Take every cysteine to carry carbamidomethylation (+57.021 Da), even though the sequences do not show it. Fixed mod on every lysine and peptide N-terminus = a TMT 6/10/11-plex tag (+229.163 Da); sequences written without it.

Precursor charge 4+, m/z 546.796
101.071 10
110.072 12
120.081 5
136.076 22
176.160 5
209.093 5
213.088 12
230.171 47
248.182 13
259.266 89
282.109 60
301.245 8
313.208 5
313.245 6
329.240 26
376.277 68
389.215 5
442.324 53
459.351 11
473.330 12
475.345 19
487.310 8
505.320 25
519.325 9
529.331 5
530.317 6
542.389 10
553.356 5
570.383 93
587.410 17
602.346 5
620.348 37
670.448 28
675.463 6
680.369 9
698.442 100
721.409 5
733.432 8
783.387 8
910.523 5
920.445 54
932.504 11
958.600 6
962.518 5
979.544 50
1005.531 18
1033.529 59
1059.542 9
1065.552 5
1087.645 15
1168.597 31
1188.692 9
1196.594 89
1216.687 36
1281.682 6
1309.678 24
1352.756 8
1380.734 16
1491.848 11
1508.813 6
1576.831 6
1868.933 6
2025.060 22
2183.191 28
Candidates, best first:
* HHSDVDIYIAALDEK	high, 99%
Chemical formula: C92[13C]8H156N22[15N]2O30
Monoisotopic mass: 2183.1628 Da
Explained intensity: 36%
Bond coverage: 8 of 14
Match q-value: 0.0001
Protein match: Uracil phosphoribosyltransferase (upp, P39149)
Protein positions: 173-187
Fragment matches:
101.071 10 unknown
110.072 12 imm. H
120.081 5 unknown
136.076 22 imm. Y
176.160 5 unknown
209.093 5 unknown
213.088 12 unknown
230.171 47 cleaved tag
248.182 13 unknown
259.266 89 unknown
282.109 60 unknown
301.245 8 unknown
313.208 5 unknown
313.245 6 unknown
329.240 26 unknown
376.277 68 y1
389.215 5 unknown
442.324 53 unknown
459.351 11 unknown
473.330 12 unknown
475.345 19 unknown
487.310 8 y2-H2O
505.320 25 y2
519.325 9 unknown
529.331 5 unknown
530.317 6 unknown
542.389 10 unknown
553.356 5 unknown
570.383 93 unknown
587.410 17 unknown
602.346 5 unknown
620.348 37 y3
670.448 28 unknown
675.463 6 unknown
680.369 9 unknown
698.442 100 unknown
721.409 5 unknown
733.432 8 y4
783.387 8 unknown
910.523 5 unknown
920.445 54 b6
932.504 11 unknown
958.600 6 unknown
962.518 5 unknown
979.544 50 unknown
1005.531 18 a7
1033.529 59 b7
1059.542 9 unknown
1065.552 5 unknown
1087.645 15 unknown
1168.597 31 a8
1188.692 9 unknown
1196.594 89 b8
1216.687 36 unknown
1281.682 6 a9
1309.678 24 b9
1352.756 8 unknown
1380.734 16 unknown
1491.848 11 unknown
1508.813 6 unknown
1576.831 6 y12-NH3
1868.933 6 unknown
2025.060 22 unknown
2183.191 28 unknown

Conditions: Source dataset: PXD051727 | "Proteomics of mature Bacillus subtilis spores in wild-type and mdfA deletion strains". Material from Bacillus subtilis PY79 was analysed. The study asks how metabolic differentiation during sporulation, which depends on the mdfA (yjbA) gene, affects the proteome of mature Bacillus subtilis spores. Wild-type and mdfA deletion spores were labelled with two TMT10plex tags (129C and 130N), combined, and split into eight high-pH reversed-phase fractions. Sample conditions: strain: PY79; material: mature spores; extract: high pH reversed-phase peptide fraction; fraction: 3. Peptides were produced with trypsin as the protease. The instrument was Orbitrap Fusion.